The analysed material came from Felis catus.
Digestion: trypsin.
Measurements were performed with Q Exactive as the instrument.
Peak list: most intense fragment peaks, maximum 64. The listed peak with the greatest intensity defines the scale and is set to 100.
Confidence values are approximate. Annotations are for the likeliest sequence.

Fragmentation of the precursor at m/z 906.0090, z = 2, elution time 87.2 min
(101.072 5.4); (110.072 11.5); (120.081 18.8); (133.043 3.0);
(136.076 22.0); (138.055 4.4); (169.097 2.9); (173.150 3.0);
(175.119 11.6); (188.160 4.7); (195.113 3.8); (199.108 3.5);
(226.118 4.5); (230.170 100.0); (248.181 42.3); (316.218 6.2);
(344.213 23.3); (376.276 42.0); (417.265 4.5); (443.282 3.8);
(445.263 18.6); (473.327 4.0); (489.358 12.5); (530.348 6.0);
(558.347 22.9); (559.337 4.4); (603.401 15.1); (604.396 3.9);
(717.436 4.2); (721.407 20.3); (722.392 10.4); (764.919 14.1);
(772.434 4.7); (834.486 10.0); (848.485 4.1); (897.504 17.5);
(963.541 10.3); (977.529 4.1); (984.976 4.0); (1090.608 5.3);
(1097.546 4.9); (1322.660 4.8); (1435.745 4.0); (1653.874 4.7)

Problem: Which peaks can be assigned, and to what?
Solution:
376.276 → y1 +K[TMT6plex]
489.358 → y2 +L
603.401 → y3 +N
717.436 → y4 +N
848.485 → y5 +M
977.529 → y6 +Q[Deamidated]
1090.608 → y7 +L
344.213 → b1 +[TMT6plex]-N
445.263 → b2 +T
558.347 → b3 +L
721.407 → b4 +Y
834.486 → b5 +L
963.541 → b6 +Q[Deamidated]
1322.660 → b9 +MNN
1435.745 → b10 +L
316.218 → a1
417.265 → a2
530.348 → a3
897.504 → prec-NH3^2
136.076 → Y immonium
230.170 → tag ion

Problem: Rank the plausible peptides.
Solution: [TMT6plex]-NTLYLQ[Deamidated]MNNLK[TMT6plex], probability 99%

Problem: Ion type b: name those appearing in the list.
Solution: b1, b2, b3, b4, b5, b6, b9 and b10.

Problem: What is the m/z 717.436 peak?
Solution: Ion: y4. m/z: 717.436. Corresponds to the last 4 residues (NNLK), charge 1+.

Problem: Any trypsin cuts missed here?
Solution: No site was missed.